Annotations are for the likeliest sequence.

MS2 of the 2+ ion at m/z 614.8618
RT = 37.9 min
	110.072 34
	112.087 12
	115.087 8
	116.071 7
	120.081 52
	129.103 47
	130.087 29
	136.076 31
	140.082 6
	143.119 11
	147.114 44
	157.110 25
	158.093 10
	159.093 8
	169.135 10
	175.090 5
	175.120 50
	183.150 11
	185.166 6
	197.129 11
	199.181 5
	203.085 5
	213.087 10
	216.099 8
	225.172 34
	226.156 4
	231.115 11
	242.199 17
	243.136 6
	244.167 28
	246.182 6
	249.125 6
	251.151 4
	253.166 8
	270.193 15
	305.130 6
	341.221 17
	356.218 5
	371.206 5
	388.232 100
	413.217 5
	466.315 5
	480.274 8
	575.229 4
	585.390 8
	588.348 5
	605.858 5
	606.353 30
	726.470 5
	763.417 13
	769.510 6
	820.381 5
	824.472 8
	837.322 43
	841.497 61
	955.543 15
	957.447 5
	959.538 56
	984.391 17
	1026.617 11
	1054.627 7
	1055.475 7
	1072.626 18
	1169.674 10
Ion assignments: y4 = 388.23, b7 = 841.50, y9 = 959.54, F immonium = 120.08, y1 = 175.12, parent-NH3(2+) = 606.35, y1-H2O = 157.11, y10 = 1072.63, a2 = 242.20, b2 = 270.19, b9 = 955.54, y7 = 763.42, R-NH3 immonium = 112.09, int. PV = 197.13, y1-NH3 = 158.09, int. PV-CO = 169.14, b2-NH3 = 253.17, b7-NH3 = 824.47, y9(2+) = 480.27, b4 = 466.32, parent-H2O(2+) = 605.86, b6 = 726.47, y4-NH3 = 371.21
Peptide candidates:
1) RIPVFLDGGVR: 75%
2) RLPVFLDGGVR: 25%
Measured neutral mass: 1227.709 Da

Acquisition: Cleaved with trypsin. Method used for fragmentation: HCD.